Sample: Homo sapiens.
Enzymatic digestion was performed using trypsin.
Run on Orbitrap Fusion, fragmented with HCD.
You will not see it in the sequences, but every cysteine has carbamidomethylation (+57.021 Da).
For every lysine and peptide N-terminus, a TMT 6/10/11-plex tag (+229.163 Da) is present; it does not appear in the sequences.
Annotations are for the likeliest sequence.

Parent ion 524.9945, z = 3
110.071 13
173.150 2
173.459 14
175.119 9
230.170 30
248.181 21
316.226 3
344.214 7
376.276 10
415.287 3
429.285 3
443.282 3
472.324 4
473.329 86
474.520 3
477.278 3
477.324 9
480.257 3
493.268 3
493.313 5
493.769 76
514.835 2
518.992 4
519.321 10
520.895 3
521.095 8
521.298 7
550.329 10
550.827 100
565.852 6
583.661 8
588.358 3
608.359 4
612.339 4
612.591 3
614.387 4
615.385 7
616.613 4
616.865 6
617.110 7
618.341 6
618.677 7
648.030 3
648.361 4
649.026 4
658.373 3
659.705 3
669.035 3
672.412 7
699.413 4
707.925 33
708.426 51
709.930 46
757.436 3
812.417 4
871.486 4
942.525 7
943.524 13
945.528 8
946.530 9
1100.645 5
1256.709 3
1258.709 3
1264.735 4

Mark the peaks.
y1 (376.276), y2 (473.329), y3 (588.358), y6++ (565.852), y7++ (615.385), b1 (344.214), b2 (443.282), b4++ (429.285), b5++ (493.313), b6 (1100.645), b6++ (550.827), a2 (415.287), precursor-H2O+++ (518.992), precursor-NH3+++ (519.321), int. GKQD (658.373), tag ion (230.170)

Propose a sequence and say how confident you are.
NVGKQDPK
Probability correct: 0.99

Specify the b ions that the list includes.
b1, b2, b4, b5 and b6.

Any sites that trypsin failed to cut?
The number of missed sites is 1: after K4.

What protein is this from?
26S proteasome non-ATPase regulatory subunit 14 (PSMD14, O00487), residues 274 to 281.

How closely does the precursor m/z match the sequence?
A theoretical m/z of 524.9941 puts the error at +0.8 ppm.